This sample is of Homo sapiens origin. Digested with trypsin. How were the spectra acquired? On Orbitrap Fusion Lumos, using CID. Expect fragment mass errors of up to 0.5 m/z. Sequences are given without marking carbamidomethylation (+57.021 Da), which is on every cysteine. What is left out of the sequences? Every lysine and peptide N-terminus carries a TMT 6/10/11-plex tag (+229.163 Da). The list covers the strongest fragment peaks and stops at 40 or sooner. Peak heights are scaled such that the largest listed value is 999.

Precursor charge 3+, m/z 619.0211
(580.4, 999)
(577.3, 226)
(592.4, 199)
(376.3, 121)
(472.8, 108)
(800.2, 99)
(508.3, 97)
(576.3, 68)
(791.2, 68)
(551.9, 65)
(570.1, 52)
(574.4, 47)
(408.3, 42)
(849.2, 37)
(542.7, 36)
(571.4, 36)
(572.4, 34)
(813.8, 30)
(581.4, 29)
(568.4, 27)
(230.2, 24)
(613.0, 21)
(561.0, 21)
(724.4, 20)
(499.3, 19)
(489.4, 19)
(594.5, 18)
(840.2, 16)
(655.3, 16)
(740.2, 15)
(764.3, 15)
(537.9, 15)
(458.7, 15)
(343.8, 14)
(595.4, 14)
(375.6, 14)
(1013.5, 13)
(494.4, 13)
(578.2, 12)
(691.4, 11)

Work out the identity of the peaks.
y(1) +K 376.3 | b(3)++ +VKE 408.3 | b(4)++ +E 472.8 | b(5)++ +A 508.3 | b(6)++ +S 551.9 | y(3)-H2O 568.4 | y(8)-H2O++ 576.3 | b(6)-H2O++ 542.7

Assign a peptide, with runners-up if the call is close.
VKEEASS[Phospho]PLK
Probability: 90%
Lower-ranked matches: VKEEAS[Phospho]SPLK 10%
Too few site-determining ions to place the modification firmly.

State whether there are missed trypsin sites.
1 in total, after K2.

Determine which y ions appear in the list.
y1.